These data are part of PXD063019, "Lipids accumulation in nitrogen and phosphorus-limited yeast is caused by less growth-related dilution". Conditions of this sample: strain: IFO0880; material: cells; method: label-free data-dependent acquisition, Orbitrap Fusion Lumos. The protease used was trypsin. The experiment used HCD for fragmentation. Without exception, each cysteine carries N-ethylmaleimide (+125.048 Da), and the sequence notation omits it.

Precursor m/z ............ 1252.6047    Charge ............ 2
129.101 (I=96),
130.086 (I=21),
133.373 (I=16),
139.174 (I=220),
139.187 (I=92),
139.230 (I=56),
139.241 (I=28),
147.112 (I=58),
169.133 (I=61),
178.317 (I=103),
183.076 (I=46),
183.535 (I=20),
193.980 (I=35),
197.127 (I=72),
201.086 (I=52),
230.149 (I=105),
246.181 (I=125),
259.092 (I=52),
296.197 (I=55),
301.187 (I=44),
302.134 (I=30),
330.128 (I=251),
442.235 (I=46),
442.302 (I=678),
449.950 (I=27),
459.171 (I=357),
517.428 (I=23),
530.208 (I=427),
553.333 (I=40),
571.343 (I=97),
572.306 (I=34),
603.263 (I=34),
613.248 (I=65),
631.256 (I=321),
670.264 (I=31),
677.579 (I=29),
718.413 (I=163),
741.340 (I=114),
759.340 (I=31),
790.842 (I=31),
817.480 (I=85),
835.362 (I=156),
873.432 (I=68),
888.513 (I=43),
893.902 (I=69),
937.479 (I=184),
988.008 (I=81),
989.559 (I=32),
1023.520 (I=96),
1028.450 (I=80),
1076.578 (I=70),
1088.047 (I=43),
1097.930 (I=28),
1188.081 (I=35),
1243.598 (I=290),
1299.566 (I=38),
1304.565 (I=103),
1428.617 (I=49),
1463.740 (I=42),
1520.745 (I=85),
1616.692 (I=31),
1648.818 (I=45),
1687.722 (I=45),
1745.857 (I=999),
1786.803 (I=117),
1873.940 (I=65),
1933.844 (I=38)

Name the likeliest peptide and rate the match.
(ac)-SAEEATKPQGEEESTAVFEPVVK
Confidence: secure

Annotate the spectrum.
y1 +K	147.112
y2 +V	246.181
y4 +PV	442.302
y5 +E	571.343
y6 +F	718.413
y7 +V	817.480
y8 +A	888.513
y9 +T	989.559
y14	1520.745
y15 +Q	1648.818
y16 +P	1745.857
y16^2	873.432
y17 +K	1873.940
y17^2	937.479
y18^2 +T	988.008
y19^2 +A	1023.520
y20^2 +E	1088.047
y22^2 +AE	1188.081
b2 +(ac)-SA	201.086
b3 +E	330.128
b4 +E	459.171
b5 +A	530.208
b6 +T	631.256
b12	1299.566
b13 +E	1428.617
b15 +ST	1616.692
b16 +A	1687.722
b17 +V	1786.803
b17^2	893.902
b18 +F	1933.844
y1-18	129.101
y1-17	130.086
y5-18	553.333
b2-18	183.076
b6-18	613.248
b7-18	741.340
b16-18^2	835.362
a3	302.134
a6	603.263
precursor-18^2	1243.598
PV-28 internal	169.133
PV internal	197.127
TK internal	230.149
EE internal	259.092
PVV internal	296.197
ATK internal	301.187
PQGEEE internal	670.264

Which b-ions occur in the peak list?
b2, b3, b4, b5, b6, b12, b13, b15, b16, b17 and b18.

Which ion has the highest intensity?
The peak at m/z 1745.857 comes from y16, that is, the last 16 residues (PQGEEESTAVFEPVVK), charge 1+.

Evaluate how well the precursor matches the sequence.
The error is -0.7 ppm relative to the theoretical m/z of 1252.6056.